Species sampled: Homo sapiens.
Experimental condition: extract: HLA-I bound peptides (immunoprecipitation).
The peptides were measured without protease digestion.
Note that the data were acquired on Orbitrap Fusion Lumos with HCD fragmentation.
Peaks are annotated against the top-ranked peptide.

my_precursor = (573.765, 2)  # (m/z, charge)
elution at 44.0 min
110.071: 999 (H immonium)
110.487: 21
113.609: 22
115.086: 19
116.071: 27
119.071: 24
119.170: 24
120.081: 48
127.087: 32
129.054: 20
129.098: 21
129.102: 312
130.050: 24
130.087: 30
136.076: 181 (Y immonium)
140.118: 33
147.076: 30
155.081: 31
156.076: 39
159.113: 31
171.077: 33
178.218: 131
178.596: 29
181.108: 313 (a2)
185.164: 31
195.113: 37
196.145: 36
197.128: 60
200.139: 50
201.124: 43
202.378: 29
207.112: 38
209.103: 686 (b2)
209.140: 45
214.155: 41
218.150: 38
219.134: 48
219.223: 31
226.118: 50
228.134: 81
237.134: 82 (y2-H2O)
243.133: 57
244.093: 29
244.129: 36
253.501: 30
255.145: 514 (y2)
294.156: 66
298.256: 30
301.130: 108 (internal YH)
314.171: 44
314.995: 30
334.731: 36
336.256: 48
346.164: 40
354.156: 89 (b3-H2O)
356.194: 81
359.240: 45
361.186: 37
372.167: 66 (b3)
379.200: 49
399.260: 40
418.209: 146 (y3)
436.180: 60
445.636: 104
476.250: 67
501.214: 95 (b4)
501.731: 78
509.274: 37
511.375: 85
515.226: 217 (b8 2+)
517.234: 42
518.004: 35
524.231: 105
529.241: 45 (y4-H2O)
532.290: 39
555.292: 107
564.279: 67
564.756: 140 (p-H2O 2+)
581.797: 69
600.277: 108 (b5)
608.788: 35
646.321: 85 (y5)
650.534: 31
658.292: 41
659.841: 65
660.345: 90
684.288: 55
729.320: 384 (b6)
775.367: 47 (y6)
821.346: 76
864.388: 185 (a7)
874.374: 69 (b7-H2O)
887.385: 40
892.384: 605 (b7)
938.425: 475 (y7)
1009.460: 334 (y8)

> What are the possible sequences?
HAYEVEYHV, firm

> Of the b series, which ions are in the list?
b2, b3, b4, b5, b6, b7 and b8.

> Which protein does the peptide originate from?
TBC1 domain family member 4 (TBC1D4, O60343), residues 1173 to 1181.

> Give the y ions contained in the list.
y2, y3, y5, y6, y7 and y8.

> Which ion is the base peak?
m/z 110.071 is due to H immonium, that is, the immonium ion of histidine.